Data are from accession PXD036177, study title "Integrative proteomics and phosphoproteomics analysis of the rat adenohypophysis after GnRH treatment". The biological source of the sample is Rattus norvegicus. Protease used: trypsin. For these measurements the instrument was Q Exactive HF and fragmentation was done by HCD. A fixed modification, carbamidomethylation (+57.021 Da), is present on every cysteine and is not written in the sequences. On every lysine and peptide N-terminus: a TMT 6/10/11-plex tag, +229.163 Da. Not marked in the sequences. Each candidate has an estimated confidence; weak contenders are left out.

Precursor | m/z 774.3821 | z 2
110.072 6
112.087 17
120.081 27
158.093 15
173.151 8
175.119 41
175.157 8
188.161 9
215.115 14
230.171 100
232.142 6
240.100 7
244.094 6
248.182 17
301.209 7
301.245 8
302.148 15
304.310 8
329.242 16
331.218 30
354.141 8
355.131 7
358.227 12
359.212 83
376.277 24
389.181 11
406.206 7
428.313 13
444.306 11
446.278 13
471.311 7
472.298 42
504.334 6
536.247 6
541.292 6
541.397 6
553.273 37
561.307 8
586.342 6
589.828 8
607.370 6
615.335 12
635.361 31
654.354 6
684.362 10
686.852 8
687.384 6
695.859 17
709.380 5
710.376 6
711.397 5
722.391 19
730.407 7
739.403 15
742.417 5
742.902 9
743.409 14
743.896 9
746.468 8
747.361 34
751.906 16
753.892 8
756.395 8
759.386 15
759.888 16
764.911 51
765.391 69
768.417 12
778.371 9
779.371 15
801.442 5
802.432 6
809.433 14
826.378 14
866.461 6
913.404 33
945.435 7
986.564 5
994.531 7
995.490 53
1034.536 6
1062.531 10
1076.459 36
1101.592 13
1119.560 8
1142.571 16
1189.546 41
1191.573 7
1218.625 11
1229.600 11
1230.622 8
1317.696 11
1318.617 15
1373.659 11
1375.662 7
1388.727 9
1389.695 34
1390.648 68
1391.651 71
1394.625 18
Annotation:
112.087,immonium R-NH3
120.081,immonium F
158.093,y1-NH3
175.119,y1
215.115,y2-NH3
230.171,tag ion
232.142,y2
302.148,y3-NH3
331.218,a1
359.212,b1
389.181,y4-NH3
406.206,y4
444.306,a2
472.298,b2
536.247,y5-NH3
553.273,y5
607.370,a3
635.361,b3
722.391,b4
809.433,b5
826.378,y8
866.461,b6
913.404,y9
995.490,b7
1076.459,y10
1142.571,b8
1189.546,y11
1229.600,b9
1373.659,b11
First choice: ELYSSGEFSSGR 99%
Formula: C64[13C]4H103N16[15N]O24; Theoretical neutral mass: 1546.7466 Da; Intensity explained: 44%; Cleavages seen: 11 of 11; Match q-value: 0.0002; Precursor neutral mass: 1546.750 Da